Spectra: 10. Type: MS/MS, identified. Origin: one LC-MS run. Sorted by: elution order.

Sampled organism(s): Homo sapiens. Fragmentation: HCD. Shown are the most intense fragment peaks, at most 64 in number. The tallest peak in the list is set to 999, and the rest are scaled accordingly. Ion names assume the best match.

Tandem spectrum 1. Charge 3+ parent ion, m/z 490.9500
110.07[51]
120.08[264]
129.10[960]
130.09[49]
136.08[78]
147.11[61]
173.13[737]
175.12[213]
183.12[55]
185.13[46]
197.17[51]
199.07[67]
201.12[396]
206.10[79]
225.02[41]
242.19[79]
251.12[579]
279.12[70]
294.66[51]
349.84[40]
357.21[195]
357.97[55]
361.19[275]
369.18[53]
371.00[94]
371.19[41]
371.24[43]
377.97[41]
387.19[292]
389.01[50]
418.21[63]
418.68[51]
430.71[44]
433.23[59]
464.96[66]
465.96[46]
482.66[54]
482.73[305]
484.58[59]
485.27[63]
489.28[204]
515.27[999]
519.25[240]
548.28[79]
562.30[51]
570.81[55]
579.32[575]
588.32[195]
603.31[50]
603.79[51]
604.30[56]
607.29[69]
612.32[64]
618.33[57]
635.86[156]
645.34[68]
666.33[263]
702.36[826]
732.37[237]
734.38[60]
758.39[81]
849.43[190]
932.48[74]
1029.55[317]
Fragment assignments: 173.13 a2; 175.12 y1; 183.12 b2-H2O; 201.12 b2; 242.19 int IK; 361.19 y3; 485.27 precursor-NH3+++; 489.28 y4; 515.27 y9++; 570.81 y10-NH3++; 579.32 y10++; 618.33 y5; 635.86 y11++; 732.37 y6; 932.48 y8; 1029.55 y9
Proposed sequence: SLIKPSINEKGER
Assignment confidence: high
Theoretical neutral mass: 1469.8202 Da; Error: +5.4 ppm; Protein match: ATP-dependent RNA helicase SUPV3L1, mitochondrial (SUPV3L1, Q8IYB8); Protein positions: 442-454

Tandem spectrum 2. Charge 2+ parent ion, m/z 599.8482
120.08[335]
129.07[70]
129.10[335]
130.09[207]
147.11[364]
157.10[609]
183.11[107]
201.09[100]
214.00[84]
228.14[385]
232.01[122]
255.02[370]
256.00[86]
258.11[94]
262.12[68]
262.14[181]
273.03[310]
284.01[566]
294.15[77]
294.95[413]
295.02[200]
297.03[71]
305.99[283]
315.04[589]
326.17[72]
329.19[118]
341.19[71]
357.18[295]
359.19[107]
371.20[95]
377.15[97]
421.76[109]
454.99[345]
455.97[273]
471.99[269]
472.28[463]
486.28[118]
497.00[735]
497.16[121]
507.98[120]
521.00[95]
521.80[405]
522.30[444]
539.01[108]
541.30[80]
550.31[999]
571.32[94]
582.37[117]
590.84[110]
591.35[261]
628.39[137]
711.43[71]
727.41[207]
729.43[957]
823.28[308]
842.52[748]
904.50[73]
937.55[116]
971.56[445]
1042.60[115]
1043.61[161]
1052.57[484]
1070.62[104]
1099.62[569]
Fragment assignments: 129.07 int GA; 129.10 a2; 130.09 y1-NH3; 147.11 y1; 157.10 b2; 201.09 int AE; 228.14 b3; 258.11 int GAE; 262.14 y2; 326.17 int PLD; 329.19 a4; 357.18 b4; 371.20 int GAEL; 421.76 y7++; 472.28 y4; 486.28 y8++; 521.80 y9++; 522.30 y9++ iso1; 541.30 y10-H2O++; 550.31 y10++; 571.32 b6; 590.84 precursor-H2O++; 591.35 precursor-NH3++; 628.39 y5; 711.43 y6-H2O; 727.41 b7; 729.43 y6; 842.52 y7; 937.55 b9; 971.56 y8; 1042.60 y9; 1052.57 b10; 1099.62 y10
Proposed sequence: VGAELTRPLDK
Assignment confidence: high
Theoretical neutral mass: 1197.6717 Da; Error: +8.4 ppm; Protein match: ATP-dependent RNA helicase SUPV3L1, mitochondrial (SUPV3L1, Q8IYB8); Protein positions: 80-90

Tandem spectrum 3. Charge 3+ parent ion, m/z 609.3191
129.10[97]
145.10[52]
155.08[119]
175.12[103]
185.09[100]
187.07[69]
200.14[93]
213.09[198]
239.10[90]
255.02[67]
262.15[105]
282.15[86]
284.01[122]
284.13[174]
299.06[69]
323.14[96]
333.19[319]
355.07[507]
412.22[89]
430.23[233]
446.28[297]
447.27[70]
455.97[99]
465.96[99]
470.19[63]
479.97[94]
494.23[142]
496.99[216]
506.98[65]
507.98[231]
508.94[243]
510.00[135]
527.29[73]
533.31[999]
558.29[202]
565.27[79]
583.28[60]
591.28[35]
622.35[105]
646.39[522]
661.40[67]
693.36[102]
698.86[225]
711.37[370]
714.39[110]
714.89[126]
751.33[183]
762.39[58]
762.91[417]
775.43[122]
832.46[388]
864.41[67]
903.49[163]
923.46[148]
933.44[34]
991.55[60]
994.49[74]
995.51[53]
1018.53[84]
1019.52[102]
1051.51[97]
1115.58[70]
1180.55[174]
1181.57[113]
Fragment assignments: 175.12 y1; 185.09 int PS; 187.07 int DA; 200.14 b2; 213.09 int PD; 262.15 y2; 282.15 int PPS; 284.13 int PDA; 333.19 y3; 412.22 b4-H2O; 430.23 b4; 446.28 y4; 470.19 int PDAGE; 494.23 int PPSPD; 527.29 b5; 533.31 y5; 558.29 y11++; 565.27 int PPSPDA; 583.28 int PDAGEL; 646.39 y6; 693.36 b7-H2O; 698.86 y14++; 711.37 b7; 775.43 y7; 832.46 y8; 903.49 y9; 923.46 b9; 994.49 b10; 1018.53 y10; 1019.52 y10 iso1; 1051.51 b11; 1115.58 y11; 1180.55 b12
Proposed sequence: KATEPPSPDAGELSLASR
Assignment confidence: high
Theoretical neutral mass: 1824.9218 Da; Error: +7.5 ppm; Protein match: ATP-dependent RNA helicase SUPV3L1, mitochondrial (SUPV3L1, Q8IYB8); Protein positions: 719-736

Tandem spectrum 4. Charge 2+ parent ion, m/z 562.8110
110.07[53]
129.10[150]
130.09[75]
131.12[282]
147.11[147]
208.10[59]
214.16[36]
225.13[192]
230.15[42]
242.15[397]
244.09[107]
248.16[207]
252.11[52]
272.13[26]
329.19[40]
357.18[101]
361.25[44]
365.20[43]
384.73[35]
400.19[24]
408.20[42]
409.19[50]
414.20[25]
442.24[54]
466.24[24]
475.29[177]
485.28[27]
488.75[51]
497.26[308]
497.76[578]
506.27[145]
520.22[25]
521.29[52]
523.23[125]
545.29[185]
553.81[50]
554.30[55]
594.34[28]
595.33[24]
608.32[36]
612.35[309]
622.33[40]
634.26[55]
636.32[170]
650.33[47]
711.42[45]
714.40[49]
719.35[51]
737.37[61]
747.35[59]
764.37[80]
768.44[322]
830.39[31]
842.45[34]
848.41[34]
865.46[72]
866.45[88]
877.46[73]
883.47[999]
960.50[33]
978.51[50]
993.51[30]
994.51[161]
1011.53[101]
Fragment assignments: 110.07 immonium H; 129.10 y1-H2O; 130.09 y1-NH3; 147.11 y1; 214.16 a2; 225.13 b2-NH3; 230.15 y2-H2O; 242.15 b2; 244.09 int QD; 248.16 y2; 252.11 int HN; 272.13 int DGV; 357.18 b3; 361.25 y3; 384.73 y7++; 400.19 int QDGV; 408.20 int GVHN; 409.19 int DGVH; 414.20 b4; 442.24 y8++; 466.24 int HNIT; 475.29 y4; 497.26 y9-H2O++; 497.76 y9-NH3++; 506.27 y9++; 553.81 precursor-H2O++; 554.30 precursor-H2O++ iso1; 594.34 y5-H2O; 612.35 y5; 622.33 a6; 650.33 b6; 711.42 y6; 747.35 b7-NH3; 764.37 b7; 768.44 y7; 865.46 y8-H2O; 866.45 y8-NH3; 877.46 b8; 883.47 y8; 960.50 b9-H2O; 978.51 b9; 993.51 y9-H2O; 994.51 y9-NH3; 1011.53 y9
Proposed sequence: IQDGVHNITK
Assignment confidence: high
Theoretical neutral mass: 1123.5986 Da; Error: +7.9 ppm; Protein match: ATP-dependent RNA helicase SUPV3L1, mitochondrial (SUPV3L1, Q8IYB8); Protein positions: 666-675

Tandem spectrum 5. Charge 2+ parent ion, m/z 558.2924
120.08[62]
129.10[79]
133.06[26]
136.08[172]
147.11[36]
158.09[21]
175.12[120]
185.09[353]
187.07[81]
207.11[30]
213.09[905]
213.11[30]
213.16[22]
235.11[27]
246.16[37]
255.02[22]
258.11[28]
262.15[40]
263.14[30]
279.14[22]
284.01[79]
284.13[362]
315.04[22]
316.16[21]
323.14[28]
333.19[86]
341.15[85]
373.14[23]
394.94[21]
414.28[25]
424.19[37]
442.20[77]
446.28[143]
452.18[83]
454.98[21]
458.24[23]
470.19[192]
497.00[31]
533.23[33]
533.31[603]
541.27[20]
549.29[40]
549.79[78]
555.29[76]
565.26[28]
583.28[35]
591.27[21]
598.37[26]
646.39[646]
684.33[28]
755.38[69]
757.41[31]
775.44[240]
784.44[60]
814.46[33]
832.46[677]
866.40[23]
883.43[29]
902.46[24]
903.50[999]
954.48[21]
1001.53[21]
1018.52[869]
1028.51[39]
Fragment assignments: 158.09 y1-NH3; 175.12 y1; 185.09 a2; 187.07 int DA; 213.09 b2; 258.11 int AGE; 262.15 y2; 284.13 b3; 316.16 y3-NH3; 323.14 b4-H2O; 333.19 y3; 341.15 b4; 442.20 a5; 446.28 y4; 452.18 b5-H2O; 470.19 b5; 533.31 y5; 549.29 precursor-H2O++; 555.29 a6; 565.26 b6-H2O; 583.28 b6; 646.39 y6; 775.44 y7; 814.46 y8-H2O; 832.46 y8; 903.50 y9; 1018.52 y10
Proposed sequence: PDAGELSLASR
Assignment confidence: high
Theoretical neutral mass: 1114.5619 Da; Error: +7.5 ppm; Protein match: ATP-dependent RNA helicase SUPV3L1, mitochondrial (SUPV3L1, Q8IYB8); Protein positions: 726-736

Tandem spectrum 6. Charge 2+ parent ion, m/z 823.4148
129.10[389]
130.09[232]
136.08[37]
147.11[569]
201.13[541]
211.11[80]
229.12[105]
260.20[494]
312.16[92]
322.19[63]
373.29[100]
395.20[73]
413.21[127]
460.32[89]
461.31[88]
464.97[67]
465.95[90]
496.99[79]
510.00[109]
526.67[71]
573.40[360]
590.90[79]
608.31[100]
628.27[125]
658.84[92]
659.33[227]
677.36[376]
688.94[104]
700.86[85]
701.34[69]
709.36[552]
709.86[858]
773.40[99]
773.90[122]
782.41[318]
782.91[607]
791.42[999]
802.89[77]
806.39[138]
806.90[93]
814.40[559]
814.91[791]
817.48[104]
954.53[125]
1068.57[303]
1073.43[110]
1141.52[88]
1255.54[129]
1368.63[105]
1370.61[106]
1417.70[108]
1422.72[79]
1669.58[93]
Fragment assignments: 129.10 y1-H2O; 130.09 y1-NH3; 147.11 y1; 201.13 a2; 211.11 b2-H2O; 229.12 b2; 260.20 y2; 312.16 b3-H2O; 373.29 y3; 413.21 b4-H2O; 460.32 y4; 573.40 y5; 608.31 y10++; 628.27 b11-H2O++; 658.84 y11++; 677.36 y12-CH4SO++; 700.86 y12-NH3++; 709.36 y12++; 709.86 y12++ iso1; 791.42 precursor-CH4SO++; 814.40 precursor-H2O++; 814.91 precursor-NH3++; 817.48 y7; 954.53 y8; 1068.57 y9; 1073.43 b9; 1255.54 b11-H2O; 1368.63 b12-H2O; 1417.70 y12
Proposed sequence: EVTTM(ox)NHEDLSLLK
Assignment confidence: high
Theoretical neutral mass: 1644.8029 Da; Error: +7.4 ppm; Protein match: ATP-dependent RNA helicase SUPV3L1, mitochondrial (SUPV3L1, Q8IYB8); Protein positions: 482-495

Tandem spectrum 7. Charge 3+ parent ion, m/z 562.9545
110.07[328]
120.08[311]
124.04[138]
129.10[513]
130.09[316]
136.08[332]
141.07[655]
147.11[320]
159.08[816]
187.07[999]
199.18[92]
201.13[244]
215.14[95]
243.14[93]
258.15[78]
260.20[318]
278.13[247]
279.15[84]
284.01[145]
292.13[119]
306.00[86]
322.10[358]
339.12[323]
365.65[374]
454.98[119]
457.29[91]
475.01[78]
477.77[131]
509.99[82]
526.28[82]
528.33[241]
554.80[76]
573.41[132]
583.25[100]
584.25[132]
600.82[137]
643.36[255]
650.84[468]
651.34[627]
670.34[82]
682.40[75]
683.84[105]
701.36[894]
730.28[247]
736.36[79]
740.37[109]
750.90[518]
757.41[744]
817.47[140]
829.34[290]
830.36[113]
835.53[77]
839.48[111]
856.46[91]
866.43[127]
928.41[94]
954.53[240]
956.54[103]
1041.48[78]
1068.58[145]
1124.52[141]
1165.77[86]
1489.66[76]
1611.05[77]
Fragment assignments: 110.07 immonium H; 129.10 y1-H2O; 130.09 y1-NH3; 147.11 y1; 159.08 a2; 187.07 b2; 258.15 a3; 260.20 y2; 477.77 y8++; 573.41 y5; 650.84 y11++; 651.34 y11++ iso1; 701.36 y12++; 750.90 y13++; 817.47 y7; 954.53 y8; 1068.58 y9
Proposed sequence: GEVTTMNHEDLSLLK
Assignment confidence: high
Theoretical neutral mass: 1685.8294 Da; Error: +7.2 ppm; Protein match: ATP-dependent RNA helicase SUPV3L1, mitochondrial (SUPV3L1, Q8IYB8); Protein positions: 481-495

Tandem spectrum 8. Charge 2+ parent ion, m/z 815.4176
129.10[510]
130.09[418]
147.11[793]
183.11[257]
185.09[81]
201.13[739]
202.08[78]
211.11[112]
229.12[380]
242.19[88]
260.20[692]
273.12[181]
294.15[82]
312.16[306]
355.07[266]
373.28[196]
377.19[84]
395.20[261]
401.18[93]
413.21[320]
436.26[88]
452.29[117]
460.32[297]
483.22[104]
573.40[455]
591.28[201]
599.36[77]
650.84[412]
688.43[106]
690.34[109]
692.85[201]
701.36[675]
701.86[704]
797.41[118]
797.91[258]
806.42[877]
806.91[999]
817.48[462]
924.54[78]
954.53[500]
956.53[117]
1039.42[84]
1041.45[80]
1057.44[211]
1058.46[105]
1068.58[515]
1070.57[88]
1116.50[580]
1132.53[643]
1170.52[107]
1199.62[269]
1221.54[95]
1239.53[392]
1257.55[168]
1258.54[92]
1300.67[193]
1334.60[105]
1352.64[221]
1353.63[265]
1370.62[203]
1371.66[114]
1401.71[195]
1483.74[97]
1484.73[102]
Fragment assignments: 129.10 y1-H2O; 130.09 y1-NH3; 147.11 y1; 201.13 a2; 211.11 b2-H2O; 229.12 b2; 242.19 y2-H2O; 260.20 y2; 312.16 b3-H2O; 373.28 y3; 413.21 b4-H2O; 460.32 y4; 573.40 y5; 650.84 y11++; 688.43 y6; 692.85 y12-NH3++; 701.36 y12++; 701.86 y12++ iso1; 806.42 precursor-H2O++; 806.91 precursor-NH3++; 817.48 y7; 954.53 y8; 1039.42 b9-H2O; 1057.44 b9; 1068.58 y9; 1170.52 b10; 1199.62 y10; 1257.55 b11; 1300.67 y11; 1352.64 b12-H2O; 1370.62 b12; 1401.71 y12; 1483.74 b13; 1484.73 b13 iso1
Proposed sequence: EVTTMNHEDLSLLK
Assignment confidence: high
Theoretical neutral mass: 1628.8080 Da; Error: +7.8 ppm; Protein match: ATP-dependent RNA helicase SUPV3L1, mitochondrial (SUPV3L1, Q8IYB8); Protein positions: 482-495

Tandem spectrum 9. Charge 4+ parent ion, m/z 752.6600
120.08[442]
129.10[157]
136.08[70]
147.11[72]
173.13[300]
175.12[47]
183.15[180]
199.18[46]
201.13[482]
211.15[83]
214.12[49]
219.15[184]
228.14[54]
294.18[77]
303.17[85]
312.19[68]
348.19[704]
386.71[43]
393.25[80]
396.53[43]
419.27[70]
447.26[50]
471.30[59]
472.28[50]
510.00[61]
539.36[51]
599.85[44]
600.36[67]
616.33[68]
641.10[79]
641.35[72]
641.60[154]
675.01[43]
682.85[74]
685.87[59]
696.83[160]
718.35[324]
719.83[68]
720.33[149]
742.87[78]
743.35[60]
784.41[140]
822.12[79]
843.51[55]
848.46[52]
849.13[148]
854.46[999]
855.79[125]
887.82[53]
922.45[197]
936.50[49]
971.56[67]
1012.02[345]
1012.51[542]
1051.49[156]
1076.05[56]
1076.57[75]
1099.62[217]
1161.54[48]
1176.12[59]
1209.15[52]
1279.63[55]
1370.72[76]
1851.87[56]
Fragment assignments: 120.08 immonium F; 129.10 y1-H2O; 147.11 y1; 173.13 a2; 183.15 int PL-CO; 201.13 b2; 211.15 int PL; 228.14 int VGA; 294.18 int PLT-H2O; 312.19 int PLT; 348.19 b3; 419.27 a4; 447.26 b4; 472.28 y4; 539.36 int PLTVK; 599.85 y11++; 675.01 y20+++; 685.87 y13++; 784.41 y23+++; 822.12 y24+++; 854.46 y25+++; 936.50 y27+++; 971.56 y8; 1012.02 y20++; 1012.51 y20++ iso1; 1076.05 y21++; 1099.62 y10; 1176.12 y23++; 1370.72 y13
Proposed sequence: SLFVPLTVKPQGPSADGDVGAELTRPLDK
Assignment confidence: fairly high
Theoretical neutral mass: 3006.6026 Da; Error: +2.8 ppm; Protein match: ATP-dependent RNA helicase SUPV3L1, mitochondrial (SUPV3L1, Q8IYB8); Protein positions: 62-90

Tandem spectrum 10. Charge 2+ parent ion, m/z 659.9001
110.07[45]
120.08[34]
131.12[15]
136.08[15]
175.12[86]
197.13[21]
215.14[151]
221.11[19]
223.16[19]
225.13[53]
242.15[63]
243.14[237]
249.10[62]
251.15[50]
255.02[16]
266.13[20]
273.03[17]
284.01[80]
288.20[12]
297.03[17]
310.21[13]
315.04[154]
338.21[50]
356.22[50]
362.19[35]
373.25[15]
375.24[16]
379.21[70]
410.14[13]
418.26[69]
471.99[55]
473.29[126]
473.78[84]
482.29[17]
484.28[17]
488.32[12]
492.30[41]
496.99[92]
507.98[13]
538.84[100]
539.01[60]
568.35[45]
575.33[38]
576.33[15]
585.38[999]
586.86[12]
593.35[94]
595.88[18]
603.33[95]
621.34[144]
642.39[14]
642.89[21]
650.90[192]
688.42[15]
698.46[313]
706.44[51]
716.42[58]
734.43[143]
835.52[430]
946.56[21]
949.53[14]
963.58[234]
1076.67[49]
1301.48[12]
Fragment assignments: 110.07 immonium H; 175.12 y1; 215.14 a2; 223.16 int HI-CO; 225.13 b2-H2O; 242.15 int IQ; 243.14 b2; 251.15 int HI; 266.13 int QH; 288.20 y2; 338.21 b3-H2O; 356.22 b3; 375.24 y3; 379.21 int IQH; 418.26 y7++; 473.29 y8-H2O++; 473.78 y8-NH3++; 482.29 y8++; 484.28 b4; 488.32 y4; 492.30 int LIQH; 538.84 y9++; 568.35 y5-NH3; 585.38 y5; 586.86 y10-NH3++; 593.35 a5; 603.33 b5-H2O; 621.34 b5; 650.90 precursor-H2O++; 698.46 y6; 706.44 a6; 716.42 b6-H2O; 734.43 b6; 835.52 y7; 946.56 y8-NH3; 963.58 y8; 1076.67 y9
Proposed sequence: ELIQHIPLSLR
Assignment confidence: high
Theoretical neutral mass: 1317.7769 Da; Error: +6.7 ppm; Protein match: ATP-dependent RNA helicase SUPV3L1, mitochondrial (SUPV3L1, Q8IYB8); Protein positions: 559-569